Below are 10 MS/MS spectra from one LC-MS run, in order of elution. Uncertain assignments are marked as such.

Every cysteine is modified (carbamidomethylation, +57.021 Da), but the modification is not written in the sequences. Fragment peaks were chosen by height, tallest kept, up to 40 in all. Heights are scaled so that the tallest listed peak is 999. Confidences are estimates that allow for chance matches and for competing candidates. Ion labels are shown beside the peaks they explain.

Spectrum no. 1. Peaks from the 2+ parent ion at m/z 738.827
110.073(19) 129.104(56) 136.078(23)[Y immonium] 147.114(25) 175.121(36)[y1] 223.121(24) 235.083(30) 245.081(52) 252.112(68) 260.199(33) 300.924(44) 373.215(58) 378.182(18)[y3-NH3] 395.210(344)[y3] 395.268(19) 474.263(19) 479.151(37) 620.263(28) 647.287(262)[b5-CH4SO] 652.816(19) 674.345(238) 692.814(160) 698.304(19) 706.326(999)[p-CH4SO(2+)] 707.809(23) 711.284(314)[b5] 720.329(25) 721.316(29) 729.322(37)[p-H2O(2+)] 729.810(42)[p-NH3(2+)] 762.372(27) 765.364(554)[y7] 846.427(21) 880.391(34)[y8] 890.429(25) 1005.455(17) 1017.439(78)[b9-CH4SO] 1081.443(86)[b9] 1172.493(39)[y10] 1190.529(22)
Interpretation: M(ox)RYEDPTGDYGR via the M+1 peak
Chance of being right: 85%
Modified residues: oxidation on M1
Precursor neutral mass: 1475.639 Da (M+1 peak)
Order not shown by the fragments: M1-R2, Y3-E4, P6-D9, Y10-G11

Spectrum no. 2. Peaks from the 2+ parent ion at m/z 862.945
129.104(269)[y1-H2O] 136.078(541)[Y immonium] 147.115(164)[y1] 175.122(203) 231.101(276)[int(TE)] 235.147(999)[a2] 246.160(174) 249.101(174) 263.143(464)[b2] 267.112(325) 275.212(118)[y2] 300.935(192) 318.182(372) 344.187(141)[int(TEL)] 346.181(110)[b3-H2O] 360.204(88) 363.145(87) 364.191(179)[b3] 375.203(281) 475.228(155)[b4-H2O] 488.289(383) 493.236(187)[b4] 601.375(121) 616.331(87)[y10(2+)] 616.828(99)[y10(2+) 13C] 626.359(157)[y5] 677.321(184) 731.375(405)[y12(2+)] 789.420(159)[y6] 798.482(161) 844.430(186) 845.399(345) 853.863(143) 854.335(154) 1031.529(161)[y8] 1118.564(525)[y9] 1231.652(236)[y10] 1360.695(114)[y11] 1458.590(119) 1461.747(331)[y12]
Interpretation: YVTELSNQYSTYKK via the M+1 peak
Chance of being right: 99%
Modified residues: none
Precursor neutral mass: 1723.875 Da (M+1 peak)
Order not shown by the fragments: Y1-V2, N7-Q8, S10-Y12

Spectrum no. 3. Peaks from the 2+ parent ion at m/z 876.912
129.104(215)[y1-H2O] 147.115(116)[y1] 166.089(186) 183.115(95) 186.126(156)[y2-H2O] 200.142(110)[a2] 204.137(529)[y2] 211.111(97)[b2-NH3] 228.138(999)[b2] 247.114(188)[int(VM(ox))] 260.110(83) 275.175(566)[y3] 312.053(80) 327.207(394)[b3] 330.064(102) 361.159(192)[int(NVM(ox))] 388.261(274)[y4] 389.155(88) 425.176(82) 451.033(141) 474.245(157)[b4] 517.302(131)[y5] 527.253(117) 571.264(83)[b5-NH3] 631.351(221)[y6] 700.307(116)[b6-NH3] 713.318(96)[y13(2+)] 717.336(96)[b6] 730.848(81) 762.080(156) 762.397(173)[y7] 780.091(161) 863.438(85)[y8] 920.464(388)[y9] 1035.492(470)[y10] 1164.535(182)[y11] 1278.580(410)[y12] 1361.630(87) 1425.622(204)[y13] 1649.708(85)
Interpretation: INVM(ox)NEDGTMNELAGK via the M+1 peak
Chance of being right: 99%
Modified residues: oxidation on M4
Protein match: Valine--tRNA ligase (valS, A0AAW8RCY7)
Protein positions: 297-312
Precursor neutral mass: 1751.809 Da (M+1 peak)
Order not shown by the fragments: I1-N2

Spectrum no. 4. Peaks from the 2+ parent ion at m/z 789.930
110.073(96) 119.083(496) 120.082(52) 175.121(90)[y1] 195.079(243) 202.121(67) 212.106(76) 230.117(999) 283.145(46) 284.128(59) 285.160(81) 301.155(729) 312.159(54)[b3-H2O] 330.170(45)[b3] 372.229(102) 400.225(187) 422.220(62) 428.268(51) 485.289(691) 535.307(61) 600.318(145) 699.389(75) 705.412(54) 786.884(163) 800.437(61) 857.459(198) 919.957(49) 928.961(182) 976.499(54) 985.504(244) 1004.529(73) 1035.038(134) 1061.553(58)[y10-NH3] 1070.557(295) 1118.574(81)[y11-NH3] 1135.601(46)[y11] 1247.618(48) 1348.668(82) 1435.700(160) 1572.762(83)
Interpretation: LSEIGQTAGLNGVYR via the M+1 peak
Chance of being right: 45%
Precursor neutral mass: 1577.845 Da (M+1 peak)

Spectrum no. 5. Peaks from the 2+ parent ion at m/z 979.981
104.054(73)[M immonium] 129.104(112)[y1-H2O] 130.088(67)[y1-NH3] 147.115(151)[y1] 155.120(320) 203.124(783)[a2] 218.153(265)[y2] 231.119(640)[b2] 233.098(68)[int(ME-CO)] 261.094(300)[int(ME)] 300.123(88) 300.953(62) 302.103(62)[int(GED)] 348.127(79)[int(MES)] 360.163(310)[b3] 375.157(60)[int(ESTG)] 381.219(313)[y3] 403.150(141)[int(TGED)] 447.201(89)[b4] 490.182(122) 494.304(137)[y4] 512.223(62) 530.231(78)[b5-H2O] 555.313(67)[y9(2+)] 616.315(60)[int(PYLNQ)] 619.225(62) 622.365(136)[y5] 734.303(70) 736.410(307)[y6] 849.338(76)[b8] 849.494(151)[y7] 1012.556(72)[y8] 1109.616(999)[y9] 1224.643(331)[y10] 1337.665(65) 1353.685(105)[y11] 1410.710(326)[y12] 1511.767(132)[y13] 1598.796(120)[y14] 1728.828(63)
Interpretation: VMESTGEDPYLNQLYAK via the M+1 peak
Chance of being right: 99%
Modified residues: none
Precursor neutral mass: 1957.947 Da (M+1 peak)
Order not shown by the fragments: V1-M2

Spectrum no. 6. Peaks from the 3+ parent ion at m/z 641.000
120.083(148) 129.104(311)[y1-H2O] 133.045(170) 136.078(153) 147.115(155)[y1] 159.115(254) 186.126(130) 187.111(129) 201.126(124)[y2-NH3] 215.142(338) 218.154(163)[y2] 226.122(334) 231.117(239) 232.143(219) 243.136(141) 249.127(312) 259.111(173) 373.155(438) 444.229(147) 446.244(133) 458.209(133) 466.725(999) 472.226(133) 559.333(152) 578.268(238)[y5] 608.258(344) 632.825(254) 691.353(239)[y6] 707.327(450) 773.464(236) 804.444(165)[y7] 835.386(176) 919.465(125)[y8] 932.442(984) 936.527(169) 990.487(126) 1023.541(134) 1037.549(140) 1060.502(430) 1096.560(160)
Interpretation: AGTNLADKSAADLLNMDAK via the M+2 peak
Chance of being right: 90%
Modified residues: none
Protein match: Probable manganese-dependent inorganic pyrophosphatase (ppaC, A0AAW8RHB5)
Protein positions: 187-205
Precursor neutral mass: 1919.978 Da (M+2 peak)
Order not shown by the fragments: A1-A11, N15-D17

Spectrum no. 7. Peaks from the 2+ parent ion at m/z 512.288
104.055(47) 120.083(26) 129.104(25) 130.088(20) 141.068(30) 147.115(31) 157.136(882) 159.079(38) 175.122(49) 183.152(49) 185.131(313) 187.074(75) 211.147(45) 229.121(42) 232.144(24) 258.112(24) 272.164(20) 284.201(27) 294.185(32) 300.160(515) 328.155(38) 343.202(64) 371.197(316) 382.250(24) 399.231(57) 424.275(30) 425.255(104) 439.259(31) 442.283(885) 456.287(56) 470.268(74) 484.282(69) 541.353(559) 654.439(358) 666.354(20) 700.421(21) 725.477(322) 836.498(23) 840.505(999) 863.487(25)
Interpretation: unknown
Precursor neutral mass: 1022.561 Da

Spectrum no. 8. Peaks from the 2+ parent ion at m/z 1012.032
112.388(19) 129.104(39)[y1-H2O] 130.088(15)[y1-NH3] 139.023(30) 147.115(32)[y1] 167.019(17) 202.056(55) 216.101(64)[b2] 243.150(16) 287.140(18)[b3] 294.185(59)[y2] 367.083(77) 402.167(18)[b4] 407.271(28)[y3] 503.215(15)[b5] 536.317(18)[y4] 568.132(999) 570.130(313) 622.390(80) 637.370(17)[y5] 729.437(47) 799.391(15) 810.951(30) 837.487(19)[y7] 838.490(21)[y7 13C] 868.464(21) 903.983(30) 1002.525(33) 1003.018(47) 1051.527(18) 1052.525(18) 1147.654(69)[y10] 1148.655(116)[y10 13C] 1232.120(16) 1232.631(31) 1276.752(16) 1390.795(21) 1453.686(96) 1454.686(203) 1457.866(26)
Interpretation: SQADTEN(deam)KPNVSLTELFK via the M+1 peak
Chance of being right: 30%
Next best: SQADTENKPN(deam)VSLTELFK via the M+1 peak, probability 30%; SQADTENKPNVSLTELFK via the M+2 peak, probability 25%
The 1 Da shift has two readings: isotope or deamidation.
Precursor neutral mass: 2022.049 Da (M+1 peak)

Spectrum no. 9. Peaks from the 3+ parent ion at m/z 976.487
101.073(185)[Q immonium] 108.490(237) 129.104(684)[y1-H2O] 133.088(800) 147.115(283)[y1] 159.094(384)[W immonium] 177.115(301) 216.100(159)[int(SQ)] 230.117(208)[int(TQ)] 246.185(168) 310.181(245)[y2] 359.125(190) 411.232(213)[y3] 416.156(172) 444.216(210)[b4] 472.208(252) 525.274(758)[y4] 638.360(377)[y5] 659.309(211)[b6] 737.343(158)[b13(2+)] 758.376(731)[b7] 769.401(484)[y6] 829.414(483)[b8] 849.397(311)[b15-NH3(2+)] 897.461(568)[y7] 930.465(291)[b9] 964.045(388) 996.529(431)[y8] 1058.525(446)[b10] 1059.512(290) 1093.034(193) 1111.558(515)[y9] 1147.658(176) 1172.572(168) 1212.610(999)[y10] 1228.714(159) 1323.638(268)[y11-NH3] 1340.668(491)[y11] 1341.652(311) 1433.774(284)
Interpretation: AKDESQVATQWNDLQTDVQMINTYK via the M+1 peak
Chance of being right: 98%
Modified residues: none
Precursor neutral mass: 2926.439 Da (M+1 peak)
Order not shown by the fragments: A1-E4, S5-Q6, W11-D13

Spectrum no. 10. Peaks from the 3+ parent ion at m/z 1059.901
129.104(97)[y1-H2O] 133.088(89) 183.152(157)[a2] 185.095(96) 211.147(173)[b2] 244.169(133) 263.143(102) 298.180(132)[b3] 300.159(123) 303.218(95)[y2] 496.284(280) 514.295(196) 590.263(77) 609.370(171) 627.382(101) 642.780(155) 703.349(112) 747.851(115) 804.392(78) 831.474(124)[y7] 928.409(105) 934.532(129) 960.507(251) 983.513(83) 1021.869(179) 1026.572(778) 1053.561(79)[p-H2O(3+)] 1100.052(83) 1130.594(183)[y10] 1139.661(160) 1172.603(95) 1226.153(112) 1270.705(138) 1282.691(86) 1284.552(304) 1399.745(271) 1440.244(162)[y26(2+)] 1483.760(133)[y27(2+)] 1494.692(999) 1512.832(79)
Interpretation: LPSPSMIN(deam)EEVIVVAHDLTPSDTAQLDRK via the M+1 peak
Chance of being right: 60%
Precursor neutral mass: 3176.681 Da (M+1 peak)

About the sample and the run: Enzyme: trypsin. Precursors were fragmented using HCD; instrument: Q Exactive HF-X.